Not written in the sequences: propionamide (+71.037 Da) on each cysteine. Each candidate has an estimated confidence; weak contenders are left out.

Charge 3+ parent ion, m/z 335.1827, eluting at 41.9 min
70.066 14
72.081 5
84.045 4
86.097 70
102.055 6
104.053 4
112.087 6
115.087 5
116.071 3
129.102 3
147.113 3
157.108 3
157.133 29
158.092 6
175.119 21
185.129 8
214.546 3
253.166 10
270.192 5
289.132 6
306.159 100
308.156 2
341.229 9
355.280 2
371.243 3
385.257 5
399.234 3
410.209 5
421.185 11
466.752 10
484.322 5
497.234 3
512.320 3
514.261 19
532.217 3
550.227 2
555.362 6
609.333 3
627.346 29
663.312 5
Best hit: ALRLEDMR (confident, 99%)
Modified residues: none
Theoretical neutral mass: 1002.5280 Da
Precursor mass error: -1.8 ppm
Share of listed intensity explained: 76%
Cleavages seen: 7 of 7
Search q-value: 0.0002
Precursor neutral mass: 1002.526 Da
Order not fixed by the main ion series: none
Annotation:
70.066 14 none
72.081 5 none
84.045 4 Imm-E-H2O
86.097 70 Imm-L/I
102.055 6 Imm-E
104.053 4 Imm-M
112.087 6 Imm-R-NH3
115.087 5 none
116.071 3 none
129.102 3 none
147.113 3 none
157.108 3 y1-H2O+
157.133 29 a2+
158.092 6 y1-NH3+
175.119 21 y1+
185.129 8 b2+
214.546 3 none
253.166 10 none
270.192 5 int. LR
289.132 6 y2-NH3+
306.159 100 y2+
308.156 2 none
341.229 9 b3+
355.280 2 none
371.243 3 none
385.257 5 none
399.234 3 int. RLE
410.209 5 y6++
421.185 11 y3+
466.752 10 y7++
484.322 5 none
497.234 3 none
512.320 3 int. LRLE
514.261 19 int. RLED
532.217 3 y4-H2O+
550.227 2 y4+
555.362 6 none
609.333 3 none
627.346 29 none
663.312 5 y5+

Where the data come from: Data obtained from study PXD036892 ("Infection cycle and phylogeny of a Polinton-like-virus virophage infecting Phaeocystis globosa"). Sample details: method: Q Exactive HF. Cleavage enzyme: trypsin. Fragment ions were generated by HCD.